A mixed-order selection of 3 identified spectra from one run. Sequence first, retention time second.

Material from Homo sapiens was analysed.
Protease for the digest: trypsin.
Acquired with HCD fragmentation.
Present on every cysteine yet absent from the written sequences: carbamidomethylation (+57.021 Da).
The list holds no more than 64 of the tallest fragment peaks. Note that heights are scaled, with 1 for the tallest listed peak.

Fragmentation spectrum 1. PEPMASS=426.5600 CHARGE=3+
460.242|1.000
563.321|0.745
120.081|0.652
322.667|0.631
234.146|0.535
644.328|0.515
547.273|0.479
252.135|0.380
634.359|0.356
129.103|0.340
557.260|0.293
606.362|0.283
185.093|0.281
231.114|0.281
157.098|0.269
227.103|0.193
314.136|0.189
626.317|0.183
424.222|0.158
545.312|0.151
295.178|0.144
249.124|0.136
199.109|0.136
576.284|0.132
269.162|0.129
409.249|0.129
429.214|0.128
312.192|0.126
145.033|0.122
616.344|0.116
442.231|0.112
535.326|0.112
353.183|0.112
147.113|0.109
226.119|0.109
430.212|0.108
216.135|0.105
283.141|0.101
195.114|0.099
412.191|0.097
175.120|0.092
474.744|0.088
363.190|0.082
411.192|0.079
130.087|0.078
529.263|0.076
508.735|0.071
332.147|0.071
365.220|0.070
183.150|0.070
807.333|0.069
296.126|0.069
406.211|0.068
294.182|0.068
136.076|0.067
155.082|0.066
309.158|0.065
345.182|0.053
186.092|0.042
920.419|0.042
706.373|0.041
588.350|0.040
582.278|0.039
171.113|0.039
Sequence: TPLPPGAPSPESK (prob. 90%)
Assignments: y4+ 460.242 | b6+ 563.321 | y6++ 322.667 | y2+ 234.146 | y6+ 644.328 | y5+ 547.273 | internal PPG 252.135 | b7+ 634.359 | y1-H2O+ 129.103 | a7+ 606.362 | internal PS 185.093 | internal PS-CO 157.098 | internal PE 227.103 | internal SPE 314.136 | y6-H2O+ 626.317 | b6-H2O+ 545.312 | b2+ 199.109 | b4+ 409.249 | b3+ 312.192 | b7-H2O+ 616.344 | y4-H2O+ 442.231 | a6+ 535.326 | internal APSP 353.183 | y1+ 147.113 | internal PGA 226.119 | y2-H2O+ 216.135 | internal PP 195.114 | y10-H2O++ 474.744 | y3+ 363.190 | internal PSPE 411.192 | y1-NH3+ 130.087 | y5-H2O+ 529.263 | internal LPPG 365.220 | internal SPE-H2O 296.126 | b3-H2O+ 294.182 | internal PG 155.082 | y3-H2O+ 345.182 | a2+ 171.113
Elution time: 29.4 minutes

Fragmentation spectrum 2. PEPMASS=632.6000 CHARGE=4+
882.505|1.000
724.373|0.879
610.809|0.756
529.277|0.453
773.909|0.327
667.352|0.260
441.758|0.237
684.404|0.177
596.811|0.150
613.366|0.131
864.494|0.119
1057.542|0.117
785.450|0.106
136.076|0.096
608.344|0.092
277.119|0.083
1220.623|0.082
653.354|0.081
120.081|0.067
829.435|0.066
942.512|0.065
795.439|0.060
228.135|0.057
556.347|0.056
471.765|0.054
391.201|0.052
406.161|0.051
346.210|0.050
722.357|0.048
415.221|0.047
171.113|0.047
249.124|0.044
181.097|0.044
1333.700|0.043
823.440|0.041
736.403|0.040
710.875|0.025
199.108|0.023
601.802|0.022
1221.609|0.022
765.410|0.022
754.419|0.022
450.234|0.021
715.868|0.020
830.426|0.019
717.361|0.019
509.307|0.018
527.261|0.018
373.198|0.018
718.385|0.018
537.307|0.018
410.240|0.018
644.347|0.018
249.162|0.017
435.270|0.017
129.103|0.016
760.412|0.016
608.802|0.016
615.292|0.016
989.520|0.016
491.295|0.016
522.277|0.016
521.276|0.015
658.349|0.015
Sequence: FSRHSTILDYINVVPTAGPLAQK (prob. 99%)
Assignments: y9+ 882.505 | b12++ 724.373 | b10++ 610.809 | b9++ 529.277 | b13++ 773.909 | b11++ 667.352 | y9++ 441.758 | y7+ 684.404 | y6+ 613.366 | y9-H2O+ 864.494 | b9+ 1057.542 | y8+ 785.450 | immonium Y 136.076 | b10+ 1220.623 | immonium F 120.081 | b7+ 829.435 | b8+ 942.512 | internal IN 228.135 | y5+ 556.347 | b8++ 471.765 | internal YIN 391.201 | y3+ 346.210 | b7++ 415.221 | internal PT-CO 171.113 | internal PT-H2O 181.097 | b11+ 1333.700 | b14++ 823.440 | internal PT 199.108 | b10-H2O++ 601.802 | b12-NH3++ 715.868 | b3-H2O+ 373.198 | internal PTAGPL 537.307 | internal NVVP 410.240 | y1-H2O+ 129.103 | b5+ 615.292 | y10++ 491.295 | b11-H2O++ 658.349
Elution time: 56.6 minutes

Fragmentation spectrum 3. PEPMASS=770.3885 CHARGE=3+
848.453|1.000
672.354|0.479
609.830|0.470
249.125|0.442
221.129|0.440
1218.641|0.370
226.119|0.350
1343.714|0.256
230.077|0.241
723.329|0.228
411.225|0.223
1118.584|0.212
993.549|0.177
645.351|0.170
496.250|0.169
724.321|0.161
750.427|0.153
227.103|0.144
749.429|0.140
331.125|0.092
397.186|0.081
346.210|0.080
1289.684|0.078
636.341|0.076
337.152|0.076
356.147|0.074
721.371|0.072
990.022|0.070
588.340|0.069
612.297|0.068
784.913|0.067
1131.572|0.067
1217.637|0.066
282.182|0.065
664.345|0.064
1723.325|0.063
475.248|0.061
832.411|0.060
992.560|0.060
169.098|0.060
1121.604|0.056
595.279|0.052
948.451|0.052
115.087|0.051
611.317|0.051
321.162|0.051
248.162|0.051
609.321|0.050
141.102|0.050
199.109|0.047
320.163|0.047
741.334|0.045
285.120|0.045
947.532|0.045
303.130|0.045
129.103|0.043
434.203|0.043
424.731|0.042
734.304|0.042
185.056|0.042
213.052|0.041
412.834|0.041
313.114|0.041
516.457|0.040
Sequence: DNTPALEPQPQGNVPYLEAQK (prob. 99%)
Assignments: y7+ 848.453 | y12++ 672.354 | internal PQ 226.119 | y12+ 1343.714 | b2+ 230.077 | b7-H2O+ 723.329 | internal PALE 411.225 | y10+ 1118.584 | internal PQGNV 496.250 | b7-NH3+ 724.321 | internal EP 227.103 | b3+ 331.125 | internal PQGN 397.186 | y3+ 346.210 | internal PALEPQ 636.341 | y18++ 990.022 | y5+ 588.340 | b6+ 612.297 | y14++ 784.913 | internal PAL 282.182 | y4+ 475.248 | internal PA 169.098 | b6-NH3+ 595.279 | b9-H2O+ 948.451 | internal PA-CO 141.102 | internal TP 199.109 | b7+ 741.334 | y8+ 947.532 | a3+ 303.130 | y1-H2O+ 129.103 | y7++ 424.731 | b2-NH3+ 213.052 | b3-H2O+ 313.114
Elution time: 65.5 minutes